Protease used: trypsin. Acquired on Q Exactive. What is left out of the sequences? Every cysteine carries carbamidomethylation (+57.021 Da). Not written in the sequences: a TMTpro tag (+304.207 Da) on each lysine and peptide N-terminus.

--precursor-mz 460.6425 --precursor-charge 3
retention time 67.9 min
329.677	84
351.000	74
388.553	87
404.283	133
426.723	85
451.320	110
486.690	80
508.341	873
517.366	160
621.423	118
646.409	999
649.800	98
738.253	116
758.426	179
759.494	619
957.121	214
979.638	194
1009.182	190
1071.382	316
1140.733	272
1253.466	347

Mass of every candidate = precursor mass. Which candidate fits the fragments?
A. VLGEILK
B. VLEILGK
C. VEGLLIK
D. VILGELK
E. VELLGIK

B fits best.

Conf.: 0.99
Fragment annotation:
404.283 → b1
451.320 → y1
508.341 → y2
517.366 → b2
621.423 → y3
646.409 → b3
759.494 → b4